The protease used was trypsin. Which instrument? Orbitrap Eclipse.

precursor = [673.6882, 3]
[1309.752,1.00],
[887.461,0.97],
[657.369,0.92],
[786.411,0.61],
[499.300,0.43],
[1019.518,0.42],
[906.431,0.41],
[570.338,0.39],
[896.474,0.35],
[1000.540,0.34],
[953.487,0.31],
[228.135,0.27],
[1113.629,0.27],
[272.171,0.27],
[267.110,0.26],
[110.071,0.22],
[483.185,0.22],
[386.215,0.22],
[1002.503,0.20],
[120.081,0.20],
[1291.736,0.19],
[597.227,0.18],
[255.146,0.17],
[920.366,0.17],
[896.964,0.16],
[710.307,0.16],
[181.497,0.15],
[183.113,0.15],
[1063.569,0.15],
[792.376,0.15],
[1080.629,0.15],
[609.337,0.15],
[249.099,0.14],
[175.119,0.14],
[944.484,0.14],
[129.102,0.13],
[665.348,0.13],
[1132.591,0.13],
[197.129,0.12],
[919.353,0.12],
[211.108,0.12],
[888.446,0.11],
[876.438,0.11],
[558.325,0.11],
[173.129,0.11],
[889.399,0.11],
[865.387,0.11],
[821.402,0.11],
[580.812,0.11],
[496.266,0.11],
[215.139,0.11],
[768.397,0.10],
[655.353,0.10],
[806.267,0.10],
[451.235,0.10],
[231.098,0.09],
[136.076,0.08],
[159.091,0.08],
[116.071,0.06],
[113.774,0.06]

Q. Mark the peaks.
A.
175.119,y(1) +R
272.171,y(2) +P
386.215,y(3) +N
499.300,y(4) +L
570.338,y(5) +A
657.369,y(6) +S
786.411,y(7) +E
887.461,y(8) +T
1000.540,y(9) +L
1113.629,y(10) +L
1309.752,y(12) +PV
896.474,y(16)(2+)
953.487,y(17)(2+) +N
228.135,b(2) +IN
710.307,b(6)
906.431,b(8) +PV
1019.518,b(9) +L
1132.591,b(10) +L
255.146,y(2)-NH3
768.397,y(7)-H2O
1291.736,y(12)-H2O
944.484,y(17)-H2O(2+)
211.108,b(2)-NH3
889.399,b(8)-NH3
197.129,int(PV)
215.139,int(LT)
231.098,int(TE)
249.099,int(EH-H2O)
267.110,int(EH)
483.185,int(SEEH)
110.071,imm H

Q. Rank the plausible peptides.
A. INSEEHPVLLTESALNPR [99%]